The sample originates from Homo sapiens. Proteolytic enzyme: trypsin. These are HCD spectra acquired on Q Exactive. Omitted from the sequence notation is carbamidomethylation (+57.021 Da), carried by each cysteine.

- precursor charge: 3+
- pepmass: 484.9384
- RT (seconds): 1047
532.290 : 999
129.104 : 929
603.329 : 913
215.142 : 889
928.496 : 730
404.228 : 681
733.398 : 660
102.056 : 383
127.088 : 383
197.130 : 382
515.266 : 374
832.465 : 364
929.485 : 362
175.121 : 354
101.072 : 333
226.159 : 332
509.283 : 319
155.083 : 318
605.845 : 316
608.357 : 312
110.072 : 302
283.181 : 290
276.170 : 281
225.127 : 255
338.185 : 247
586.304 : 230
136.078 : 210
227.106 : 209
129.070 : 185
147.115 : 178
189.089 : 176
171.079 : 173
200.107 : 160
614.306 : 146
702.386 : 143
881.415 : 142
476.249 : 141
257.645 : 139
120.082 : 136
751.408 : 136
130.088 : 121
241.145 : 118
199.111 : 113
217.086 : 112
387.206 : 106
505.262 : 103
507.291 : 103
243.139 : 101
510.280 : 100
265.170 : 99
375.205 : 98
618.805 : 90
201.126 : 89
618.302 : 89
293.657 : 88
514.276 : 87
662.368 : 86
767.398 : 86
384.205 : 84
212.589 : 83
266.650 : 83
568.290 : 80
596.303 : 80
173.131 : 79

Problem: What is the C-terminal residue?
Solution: Arginine [R].

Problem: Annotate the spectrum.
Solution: y1 at 175.12, y2 at 276.17, y3 at 404.23, y4 at 532.29, y4²⁺ at 266.65, y5 at 603.33, y8 at 928.50, b2 at 243.14, b7 at 751.41, y3-NH3 at 387.21, y4-H2O at 514.28, y4-NH3 at 515.27, y4-H2O²⁺ at 257.65, y5-NH3 at 586.30, y5-NH3²⁺ at 293.66, b2-H2O at 225.13, b7-H2O at 733.40, b8-H2O at 832.47, a1 at 102.06, a2 at 215.14, internal GP-CO at 127.09, internal GP at 155.08, internal PE-CO at 199.11, internal AQ at 200.11, internal PK at 226.16, internal PE at 227.11, internal GPK at 283.18, imm(Q) at 101.07

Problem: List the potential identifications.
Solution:
1. ELGPKPEVAQQTR | 99%